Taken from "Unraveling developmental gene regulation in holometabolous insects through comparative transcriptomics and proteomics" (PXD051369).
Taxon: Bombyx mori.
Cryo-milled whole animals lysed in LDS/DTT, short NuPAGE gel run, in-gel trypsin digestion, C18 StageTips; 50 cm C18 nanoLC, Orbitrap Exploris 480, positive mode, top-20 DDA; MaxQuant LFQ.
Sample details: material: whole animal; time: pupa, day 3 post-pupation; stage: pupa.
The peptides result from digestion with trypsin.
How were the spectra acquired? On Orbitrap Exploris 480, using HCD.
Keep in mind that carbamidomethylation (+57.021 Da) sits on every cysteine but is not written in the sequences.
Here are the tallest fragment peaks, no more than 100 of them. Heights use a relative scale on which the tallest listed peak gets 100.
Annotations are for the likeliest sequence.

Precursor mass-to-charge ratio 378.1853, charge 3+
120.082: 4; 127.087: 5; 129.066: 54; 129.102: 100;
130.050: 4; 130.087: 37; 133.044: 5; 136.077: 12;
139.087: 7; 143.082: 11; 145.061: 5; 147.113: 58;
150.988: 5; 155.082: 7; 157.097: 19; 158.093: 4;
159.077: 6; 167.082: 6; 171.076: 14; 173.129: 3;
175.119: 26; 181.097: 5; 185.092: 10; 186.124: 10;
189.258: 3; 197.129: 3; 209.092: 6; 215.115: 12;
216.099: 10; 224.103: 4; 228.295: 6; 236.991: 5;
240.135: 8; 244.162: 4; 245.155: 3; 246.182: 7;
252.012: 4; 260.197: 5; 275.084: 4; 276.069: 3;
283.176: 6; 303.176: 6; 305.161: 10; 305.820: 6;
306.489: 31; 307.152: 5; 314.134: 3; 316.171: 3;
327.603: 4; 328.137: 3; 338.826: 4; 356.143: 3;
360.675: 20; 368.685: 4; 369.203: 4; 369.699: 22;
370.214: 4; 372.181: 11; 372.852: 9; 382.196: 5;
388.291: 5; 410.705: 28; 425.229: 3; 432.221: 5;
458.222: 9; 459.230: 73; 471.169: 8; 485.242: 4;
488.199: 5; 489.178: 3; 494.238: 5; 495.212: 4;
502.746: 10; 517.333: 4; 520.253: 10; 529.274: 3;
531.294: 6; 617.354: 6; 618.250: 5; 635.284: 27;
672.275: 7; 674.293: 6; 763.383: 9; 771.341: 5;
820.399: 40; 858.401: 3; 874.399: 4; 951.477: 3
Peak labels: y(1) 147.113, y(2) 246.182, y(4) 520.253, y(5) 635.284, y(6) 763.383, y(6)²⁺ 382.196, y(7) 820.399, y(7)²⁺ 410.705, y(8)²⁺ 459.230, y(8)³⁺ 306.489, y(9)²⁺ 502.746, b(2) 129.066, b(3) 216.099, b(7)²⁺ 307.152, y(1)-H2O 129.102, y(1)-NH3 130.087, y(5)-NH3 618.250, y(9)-NH3²⁺ 494.238, precursor-H2O³⁺ 372.181, internal PG-CO 127.087, internal PG 155.082, internal SP-CO 157.097, internal AS 159.077, internal SP-H2O 167.082, internal SP 185.092, internal GK 186.124, internal CN 275.084, internal PGK 283.176, internal DCNV 489.178, internal PGKDCN 672.275, imm(C(cam)) 133.044
Proposed sequence: GASPGKDCNVK 0.99
Formula: C45H77N15O17S; Calculated mass: 1131.5343 Da; Precursor mass error: -0.2 ppm; Cleavages seen: 8 of 10; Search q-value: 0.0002